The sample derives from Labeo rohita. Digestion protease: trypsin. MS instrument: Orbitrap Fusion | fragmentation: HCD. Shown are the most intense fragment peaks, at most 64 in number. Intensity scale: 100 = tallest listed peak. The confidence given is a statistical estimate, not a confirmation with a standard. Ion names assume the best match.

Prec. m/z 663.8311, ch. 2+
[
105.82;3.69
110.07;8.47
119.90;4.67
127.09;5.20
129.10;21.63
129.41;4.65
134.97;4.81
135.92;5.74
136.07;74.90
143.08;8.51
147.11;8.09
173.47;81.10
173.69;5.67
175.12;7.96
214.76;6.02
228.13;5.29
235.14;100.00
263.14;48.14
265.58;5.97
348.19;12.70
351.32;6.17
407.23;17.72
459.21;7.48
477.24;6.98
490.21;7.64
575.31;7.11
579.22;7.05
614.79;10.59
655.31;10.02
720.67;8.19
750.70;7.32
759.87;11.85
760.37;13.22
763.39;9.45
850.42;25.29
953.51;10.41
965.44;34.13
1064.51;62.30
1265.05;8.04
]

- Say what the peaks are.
  129.10 (y1-H2O) | 136.07 (Y immonium) | 147.11 (y1) | 228.13 (internal-VQ) | 235.14 (a2) | 263.14 (b2) | 348.19 (y3) | 459.21 (y4-NH3) | 575.31 (y5) | 655.31 (precursor-NH3++) | 763.39 (y7) | 850.42 (y8) | 965.44 (y9) | 1064.51 (y10)

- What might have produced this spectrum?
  {"YVVDSSTVQSNK": "99%"}

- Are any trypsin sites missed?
  The peptide contains none.

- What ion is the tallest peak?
  m/z: 235.14 | Ion: a2 | Description: the first 2 residues (YV), charge 1+, minus CO

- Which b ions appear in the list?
  b2.

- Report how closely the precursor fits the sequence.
  Expected m/z 663.8304; deviation +1.0 ppm.